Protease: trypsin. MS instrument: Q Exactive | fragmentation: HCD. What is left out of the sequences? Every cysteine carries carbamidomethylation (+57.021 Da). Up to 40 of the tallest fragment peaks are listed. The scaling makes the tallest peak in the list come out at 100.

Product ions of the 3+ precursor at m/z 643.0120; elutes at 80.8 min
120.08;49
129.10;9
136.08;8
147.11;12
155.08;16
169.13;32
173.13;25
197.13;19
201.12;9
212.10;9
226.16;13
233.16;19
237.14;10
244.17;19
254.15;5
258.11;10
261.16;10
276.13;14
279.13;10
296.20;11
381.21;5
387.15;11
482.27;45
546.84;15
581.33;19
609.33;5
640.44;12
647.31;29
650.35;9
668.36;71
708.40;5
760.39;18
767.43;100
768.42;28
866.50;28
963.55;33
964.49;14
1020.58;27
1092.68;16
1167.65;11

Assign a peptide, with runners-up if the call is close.
IFQEEIFGPVVSVTSFK - 99%

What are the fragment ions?
y1 at 147.11, y3 at 381.21, y5 at 581.33, y6 at 668.36, y7 at 767.43, y8 at 866.50, y9 at 963.55, y9++ at 482.27, y10 at 1020.58, y11 at 1167.65, b2 at 261.16, b5 at 647.31, b6 at 760.39, b8 at 964.49, y1-H2O at 129.10, y6-H2O at 650.35, a2 at 233.16, GP internal at 155.08, PV-CO internal at 169.13, VT-CO internal at 173.13, PV internal at 197.13, VT internal at 201.12, GPV internal at 254.15, QE internal at 258.11, FQ internal at 276.13, PVV internal at 296.20, QEE internal at 387.15, immonium F at 120.08

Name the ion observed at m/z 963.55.
Assignment for m/z 963.55: y9, i.e. the last 9 residues (PVVSVTSFK), charge 1+.

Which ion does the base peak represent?
m/z 767.43 represents y7, namely the last 7 residues (VSVTSFK), charge 1+.

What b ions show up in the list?
b2, b5, b6 and b8.

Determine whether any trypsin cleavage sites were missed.
None were missed.